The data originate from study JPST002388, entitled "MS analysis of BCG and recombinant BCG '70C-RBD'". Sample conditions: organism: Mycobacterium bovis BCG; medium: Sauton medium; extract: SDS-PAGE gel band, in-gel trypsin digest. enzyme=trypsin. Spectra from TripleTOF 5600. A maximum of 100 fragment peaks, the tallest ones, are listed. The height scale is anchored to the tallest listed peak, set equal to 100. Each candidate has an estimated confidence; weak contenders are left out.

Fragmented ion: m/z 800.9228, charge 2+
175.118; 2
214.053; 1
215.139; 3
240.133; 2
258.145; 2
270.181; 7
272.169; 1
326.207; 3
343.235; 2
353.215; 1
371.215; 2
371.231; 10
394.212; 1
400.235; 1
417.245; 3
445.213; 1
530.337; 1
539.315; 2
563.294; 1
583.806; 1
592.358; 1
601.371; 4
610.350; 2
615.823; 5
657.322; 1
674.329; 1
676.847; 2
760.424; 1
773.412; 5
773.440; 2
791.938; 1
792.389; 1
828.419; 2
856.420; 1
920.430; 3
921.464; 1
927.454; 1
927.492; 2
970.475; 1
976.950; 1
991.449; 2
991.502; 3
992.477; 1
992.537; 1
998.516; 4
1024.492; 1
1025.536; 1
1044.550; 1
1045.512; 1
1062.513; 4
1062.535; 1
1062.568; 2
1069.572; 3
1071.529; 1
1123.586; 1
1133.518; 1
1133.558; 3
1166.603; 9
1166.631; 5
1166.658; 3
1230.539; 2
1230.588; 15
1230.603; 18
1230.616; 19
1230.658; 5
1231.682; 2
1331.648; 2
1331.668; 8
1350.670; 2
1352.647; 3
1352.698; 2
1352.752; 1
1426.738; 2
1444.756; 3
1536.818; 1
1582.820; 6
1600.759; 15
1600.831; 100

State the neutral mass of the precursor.
It is 1599.831 Da, since (m/z − 1.00728) × 2 gives that value.

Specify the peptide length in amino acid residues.
16 residues.

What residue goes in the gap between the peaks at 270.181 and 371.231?
The interval measures 101.050 and matches threonine (T), residue mass 101.048.

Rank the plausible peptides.
GVLTPAAAM(+15.99)GDALLER (99%)

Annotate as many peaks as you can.
y(1) 175.118, internal-PAA 240.133, b(3) 270.181, a(4) 343.235, b(4)-H2O 353.215, b(4) 371.231, y(3) 417.245, y(4) 530.337, b(6) 539.315, y(5) 601.371, b(7) 610.350, y(12)^2+ 615.823, y(13)-H2O^2+ 657.322, y(7) 773.412, b(9) 828.419, y(9)-CH4SO 927.492, y(9) 991.502, y(10)-NH3 1045.512, y(10) 1062.535, y(11)-CH4SO 1069.572, b(12) 1071.529, y(11) 1133.558, b(13)-H2O 1166.603, y(12) 1230.616, y(13) 1331.668, b(15) 1426.738, y(14) 1444.756

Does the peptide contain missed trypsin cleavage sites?
No.

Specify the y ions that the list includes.
y1, y3, y4, y5, y7, y9, y10, y11, y12, y13 and y14.